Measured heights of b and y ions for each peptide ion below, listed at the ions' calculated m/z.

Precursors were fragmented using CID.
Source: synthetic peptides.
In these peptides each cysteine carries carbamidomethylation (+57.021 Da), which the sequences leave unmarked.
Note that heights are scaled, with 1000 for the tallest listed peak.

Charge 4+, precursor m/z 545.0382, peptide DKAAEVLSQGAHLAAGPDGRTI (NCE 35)
BEGIN PEAKS
    m/z 158.087 I 1 "b3++"
    m/z 195.129 I 2 "y3++"
    m/z 233.150 I 7 "y2"
    m/z 244.129 I 33 "b2"
    m/z 258.127 I 2 "b5++"
    m/z 281.153 I 3 "y5++"
    m/z 307.661 I 11 "b6++"
    m/z 315.166 I 7 "b3"
    m/z 329.680 I 765 "y6++"
    m/z 358.190 I 271 "y7++"
    m/z 364.203 I 42 "b7++"
    m/z 386.203 I 17 "b4"
    m/z 389.251 I 10 "y3"
    m/z 393.709 I 123 "y8++"
    m/z 403.207 I 21 "b12+++"
    m/z 407.719 I 31 "b8++"
    m/z 412.555 I 8 "y13+++"
    m/z 429.227 I 16 "y9++"
    m/z 440.902 I 28 "b13+++"
    m/z 446.272 I 96 "y4"
    m/z 455.241 I 18 "y14+++"
    m/z 464.581 I 206 "b14+++"
    m/z 471.748 I 159 "b9++"
    m/z 484.251 I 109 "y15+++"
    m/z 485.769 I 24 "y10++"
    m/z 488.260 I 365 "b15+++"
    m/z 500.259 I 75 "b10++"
    m/z 507.267 I 410 "b16+++"
    m/z 515.246 I 42 "b5"
    m/z 521.946 I 107 "y16+++"
    m/z 535.777 I 127 "b11++"
    m/z 539.618 I 1 "b17+++"
    m/z 554.299 I 12 "y11++"
    m/z 561.299 I 127 "y5"
    m/z 589.817 I 29 "y12++"
    m/z 604.307 I 32 "b12++"
    m/z 614.314 I 108 "b6"
    m/z 618.328 I 140 "y13++"
    m/z 621.662 I 16 "y19+++"
    m/z 649.001 I 55 "b20+++"
    m/z 658.352 I 278 "y6"
    m/z 660.849 I 91 "b13++"
    m/z 682.357 I 104 "y14++"
    m/z 696.367 I 286 "b14++"
    m/z 715.373 I 94 "y7"
    m/z 725.873 I 227 "y15++"
    m/z 727.398 I 77 "b7"
    m/z 731.886 I 553 "b15++"
    m/z 760.397 I 1000 "b16++"
    m/z 782.416 I 26 "y16++"
    m/z 786.410 I 57 "y8"
    m/z 814.430 I 11 "b8"
    m/z 857.448 I 4 "y9"
    m/z 866.437 I 2 "b18++"
    m/z 894.947 I 2 "b19++"
    m/z 896.471 I 1 "y18++"
    m/z 931.990 I 1 "y19++"
    m/z 942.489 I 19 "b9"
    m/z 967.508 I 2 "y20++"
    m/z 972.998 I 1 "b20++"
    m/z 999.511 I 6 "b10"
    m/z 1023.522 I 1 "b21++"
    m/z 1070.548 I 1 "b11"
    m/z 1107.591 I 1 "y11"
END PEAKS

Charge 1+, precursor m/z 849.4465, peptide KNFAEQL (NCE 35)
BEGIN PEAKS
    m/z 243.145 I 37 "b2"
    m/z 260.160 I 28 "y2"
    m/z 389.203 I 42 "y3"
    m/z 390.214 I 74 "b3"
    m/z 460.240 I 40 "y4"
    m/z 461.251 I 206 "b4"
    m/z 590.293 I 1000 "b5"
    m/z 607.309 I 245 "y5"
    m/z 718.352 I 942 "b6"
    m/z 721.352 I 249 "y6"
END PEAKS

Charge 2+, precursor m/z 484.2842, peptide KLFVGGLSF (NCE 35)
BEGIN PEAKS
    m/z 166.086 I 457 "y1"
    m/z 242.186 I 87 "b2"
    m/z 253.118 I 770 "y2"
    m/z 273.176 I 1 "b5++"
    m/z 358.229 I 8 "b7++"
    m/z 366.202 I 47 "y3"
    m/z 389.255 I 248 "b3"
    m/z 401.745 I 170 "b8++"
    m/z 423.224 I 49 "y4"
    m/z 488.323 I 61 "b4"
    m/z 545.345 I 99 "b5"
    m/z 579.314 I 292 "y6"
    m/z 602.366 I 60 "b6"
    m/z 715.450 I 1000 "b7"
    m/z 726.382 I 112 "y7"
    m/z 802.482 I 903 "b8"
    m/z 839.466 I 7 "y8"
END PEAKS

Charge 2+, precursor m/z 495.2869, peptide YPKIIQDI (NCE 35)
BEGIN PEAKS
    m/z 247.129 I 292 "y2"
    m/z 261.123 I 50 "b2"
    m/z 308.197 I 6 "b5++"
    m/z 365.229 I 26 "y6++"
    m/z 372.226 I 37 "b6++"
    m/z 375.187 I 115 "y3"
    m/z 389.218 I 37 "b3"
    m/z 413.755 I 180 "y7++"
    m/z 429.740 I 1000 "b7++"
    m/z 488.271 I 32 "y4"
    m/z 502.302 I 25 "b4"
    m/z 601.356 I 28 "y5"
    m/z 615.386 I 203 "b5"
    m/z 729.451 I 147 "y6"
    m/z 743.445 I 564 "b6"
    m/z 826.503 I 70 "y7"
    m/z 858.472 I 251 "b7"
END PEAKS

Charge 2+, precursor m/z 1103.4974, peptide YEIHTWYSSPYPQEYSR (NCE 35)
BEGIN PEAKS
    m/z 406.197 I 3 "b3"
    m/z 425.214 I 88 "y3"
    m/z 520.246 I 10 "y8++"
    m/z 543.256 I 90 "b4"
    m/z 554.257 I 45 "y4"
    m/z 584.259 I 5 "b9++"
    m/z 607.278 I 3 "y10++"
    m/z 644.304 I 192 "b5"
    m/z 682.315 I 27 "y5"
    m/z 779.368 I 609 "y6"
    m/z 781.849 I 6 "y12++"
    m/z 830.383 I 278 "b6"
    m/z 832.373 I 11 "y13++"
    m/z 900.902 I 361 "y14++"
    m/z 942.432 I 52 "y7"
    m/z 957.444 I 313 "y15++"
    m/z 993.446 I 320 "b7"
    m/z 1016.442 I 11 "b16++"
    m/z 1039.484 I 1000 "y8"
    m/z 1080.479 I 188 "b8"
    m/z 1126.516 I 417 "y9"
    m/z 1167.510 I 199 "b9"
    m/z 1213.548 I 715 "y10"
    m/z 1264.563 I 18 "b10"
    m/z 1376.612 I 822 "y11"
    m/z 1427.627 I 325 "b11"
    m/z 1524.679 I 10 "b12"
    m/z 1562.691 I 553 "y12"
    m/z 1652.738 I 54 "b13"
    m/z 1663.739 I 400 "y13"
    m/z 1781.781 I 52 "b14"
    m/z 1800.798 I 28 "y14"
    m/z 1944.844 I 24 "b15"
END PEAKS

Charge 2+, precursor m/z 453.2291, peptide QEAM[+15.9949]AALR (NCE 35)
BEGIN PEAKS
    m/z 175.119 I 12 "y1"
    m/z 258.108 I 316 "b2"
    m/z 288.203 I 2 "y2"
    m/z 289.160 I 3 "y5++"
    m/z 359.240 I 11 "y3"
    m/z 389.200 I 13 "y7++"
    m/z 430.277 I 98 "y4"
    m/z 476.181 I 3 "b4"
    m/z 577.313 I 5 "y5"
    m/z 618.255 I 1 "b6"
    m/z 648.350 I 51 "y6"
    m/z 731.339 I 332 "b7"
    m/z 777.392 I 1000 "y7"
END PEAKS